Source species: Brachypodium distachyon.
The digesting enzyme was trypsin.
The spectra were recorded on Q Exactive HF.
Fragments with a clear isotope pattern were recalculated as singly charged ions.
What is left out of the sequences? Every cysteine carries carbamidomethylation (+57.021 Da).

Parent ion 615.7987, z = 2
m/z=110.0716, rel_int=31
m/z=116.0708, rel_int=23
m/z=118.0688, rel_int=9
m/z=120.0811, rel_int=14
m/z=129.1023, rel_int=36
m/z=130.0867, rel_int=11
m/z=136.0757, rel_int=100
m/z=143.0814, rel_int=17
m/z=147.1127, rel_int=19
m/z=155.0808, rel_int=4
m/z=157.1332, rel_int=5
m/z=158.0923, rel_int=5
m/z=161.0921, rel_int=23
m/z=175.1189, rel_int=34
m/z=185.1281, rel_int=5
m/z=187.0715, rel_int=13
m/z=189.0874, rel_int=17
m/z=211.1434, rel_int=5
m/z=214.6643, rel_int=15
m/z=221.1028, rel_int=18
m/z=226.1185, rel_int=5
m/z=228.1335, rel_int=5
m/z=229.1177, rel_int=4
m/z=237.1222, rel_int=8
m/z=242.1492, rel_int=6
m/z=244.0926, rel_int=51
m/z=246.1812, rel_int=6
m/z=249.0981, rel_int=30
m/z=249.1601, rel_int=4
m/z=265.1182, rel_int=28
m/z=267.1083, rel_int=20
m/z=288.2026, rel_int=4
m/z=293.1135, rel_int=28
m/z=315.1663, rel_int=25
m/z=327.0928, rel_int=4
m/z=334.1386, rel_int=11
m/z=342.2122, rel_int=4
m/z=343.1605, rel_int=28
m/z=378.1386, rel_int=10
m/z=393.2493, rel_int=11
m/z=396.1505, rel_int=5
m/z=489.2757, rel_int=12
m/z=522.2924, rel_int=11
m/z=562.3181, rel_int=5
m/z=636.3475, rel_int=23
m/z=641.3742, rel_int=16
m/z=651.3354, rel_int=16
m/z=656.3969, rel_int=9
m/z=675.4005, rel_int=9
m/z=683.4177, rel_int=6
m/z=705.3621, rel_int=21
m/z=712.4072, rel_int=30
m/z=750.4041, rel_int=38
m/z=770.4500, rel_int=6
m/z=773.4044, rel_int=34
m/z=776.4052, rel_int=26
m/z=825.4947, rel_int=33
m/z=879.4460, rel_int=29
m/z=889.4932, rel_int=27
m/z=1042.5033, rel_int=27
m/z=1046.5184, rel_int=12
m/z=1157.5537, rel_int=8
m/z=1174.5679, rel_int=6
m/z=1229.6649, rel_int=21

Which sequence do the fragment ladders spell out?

The neutral mass is 1229.583 Da for the 2+ precursor at m/z 615.7987.

For the y series, read from the C-terminus and start from water plus a proton (19.018):
y1 147.1127: +128.0949 = K
y2 246.1812: +99.0685 = V
y3 393.2493: +147.0681 = F
y4 522.2924: +129.0431 = E
y5 651.3354: +129.0430 = E
y6 750.4041: +99.0687 = V
y7 879.4460: +129.0419 = E
y8 1042.5033: +163.0573 = Y
Whole peptide (MH+) minus the last y ion: 188.09 = a mass that would fit S + T

Partial sequence: <188.09>YEVEEFVK.

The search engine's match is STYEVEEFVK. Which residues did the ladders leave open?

Gap 188.09 -> ST (188.080)
Peptide mass: 1229.582 Da (calculated).

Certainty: 0.99
Peak identities: immonium F (120.0811), y1-H2O (129.1023), y1-NH3 (130.0867), immonium Y (136.0757), y1 (147.1127), a2 (161.0921), b2 (189.0874), y2 (246.1812), b3-H2O (334.1386), y3 (393.2493), y4 (522.2924), y5 (651.3354), y6 (750.4041), y7 (879.4460), y8 (1042.5033)